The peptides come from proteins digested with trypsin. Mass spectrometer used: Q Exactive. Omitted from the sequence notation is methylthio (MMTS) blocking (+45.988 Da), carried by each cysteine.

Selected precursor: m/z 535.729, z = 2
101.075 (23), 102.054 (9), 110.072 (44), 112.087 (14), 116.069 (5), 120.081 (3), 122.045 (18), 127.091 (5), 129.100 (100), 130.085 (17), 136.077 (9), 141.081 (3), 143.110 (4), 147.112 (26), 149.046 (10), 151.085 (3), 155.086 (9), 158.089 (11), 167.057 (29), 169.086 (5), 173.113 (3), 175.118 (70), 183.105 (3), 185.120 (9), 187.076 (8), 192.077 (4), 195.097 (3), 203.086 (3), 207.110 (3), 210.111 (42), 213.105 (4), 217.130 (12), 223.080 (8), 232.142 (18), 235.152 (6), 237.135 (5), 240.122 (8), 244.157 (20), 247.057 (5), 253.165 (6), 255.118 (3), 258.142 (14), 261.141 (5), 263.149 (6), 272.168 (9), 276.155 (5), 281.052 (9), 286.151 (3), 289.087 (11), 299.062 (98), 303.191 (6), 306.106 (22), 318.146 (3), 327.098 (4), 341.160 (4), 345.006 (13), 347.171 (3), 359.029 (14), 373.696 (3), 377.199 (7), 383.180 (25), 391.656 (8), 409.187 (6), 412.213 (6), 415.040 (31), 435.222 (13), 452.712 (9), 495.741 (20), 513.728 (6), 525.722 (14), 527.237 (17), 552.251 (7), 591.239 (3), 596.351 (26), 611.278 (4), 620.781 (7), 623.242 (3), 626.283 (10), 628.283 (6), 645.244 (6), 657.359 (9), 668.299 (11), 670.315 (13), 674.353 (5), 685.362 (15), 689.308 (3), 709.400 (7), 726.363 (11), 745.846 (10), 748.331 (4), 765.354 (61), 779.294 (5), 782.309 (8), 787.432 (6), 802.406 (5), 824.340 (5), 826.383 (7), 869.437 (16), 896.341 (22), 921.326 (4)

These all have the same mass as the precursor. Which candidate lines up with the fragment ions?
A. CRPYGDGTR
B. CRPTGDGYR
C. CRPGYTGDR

The answer is C. Count the b and y ions that match: 7 for A, 6 for B and 9 for C.

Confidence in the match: very high
Peak assignments: 175.118 is y1; 765.354 is y7; 383.180 is y7^2+; 896.341 is b8; 306.106 is b2; 112.087 is imm. R-NH3; 668.299 is y6; 136.077 is imm. Y; 452.712 is y8-NH3^2+; 748.331 is y7-NH3; 611.278 is y5; 623.242 is b5; 347.171 is y3